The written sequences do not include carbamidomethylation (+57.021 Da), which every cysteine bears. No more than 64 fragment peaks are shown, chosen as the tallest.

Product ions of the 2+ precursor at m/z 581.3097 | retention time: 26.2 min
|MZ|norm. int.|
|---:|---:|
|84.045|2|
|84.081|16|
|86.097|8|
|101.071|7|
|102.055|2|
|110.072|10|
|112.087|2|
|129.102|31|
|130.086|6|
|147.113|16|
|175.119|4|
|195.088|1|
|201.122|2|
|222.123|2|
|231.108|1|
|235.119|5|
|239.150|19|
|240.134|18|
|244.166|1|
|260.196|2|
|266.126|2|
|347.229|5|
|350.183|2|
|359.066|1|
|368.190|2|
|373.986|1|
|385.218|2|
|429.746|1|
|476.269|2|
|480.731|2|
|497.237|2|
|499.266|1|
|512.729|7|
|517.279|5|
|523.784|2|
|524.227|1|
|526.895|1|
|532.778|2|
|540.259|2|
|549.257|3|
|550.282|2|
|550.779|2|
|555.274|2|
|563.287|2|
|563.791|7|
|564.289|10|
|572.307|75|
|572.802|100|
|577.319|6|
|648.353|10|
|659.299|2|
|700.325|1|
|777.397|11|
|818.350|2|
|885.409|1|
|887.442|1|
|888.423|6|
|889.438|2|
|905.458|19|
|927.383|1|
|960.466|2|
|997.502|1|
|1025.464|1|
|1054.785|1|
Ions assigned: y1 147.113, y2 260.196, y3 347.229, y4 476.269, y5 577.319, y6 648.353, y7 777.397, y8 905.458, y9^2 517.279, b3 385.218, y1-H2O 129.102, y1-NH3 130.086, y8-H2O 887.442, y8-NH3 888.423, b2-H2O 239.150, b2-NH3 240.134, b3-NH3 368.190, b4-NH3 497.237, b9-H2O 997.502, a1 101.071, p-H2O^2 572.307, p-NH3^2 572.802, int(SL) 201.122, Imm-E-H2O 84.045, Imm-K-NH3 84.081, Imm-L/I 86.097, Imm-E 102.055
Leading candidate: QKQEATESLK
Posterior probability: 0.99
Not ruled out: none close
Molecular formula: C48H84N14O19
Monoisotopic mass: 1160.6037 Da
Precursor mass error: +1.0 ppm
Cleavages seen: 9 of 9
Protein: A-kinase anchor protein 9 (AKAP9, Q99996)
Location: 1885-1894
Protein's organism: Homo sapiens
Precursor neutral mass: 1160.605 Da

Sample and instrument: The biological material was derived from Homo sapiens. Fragmented using HCD.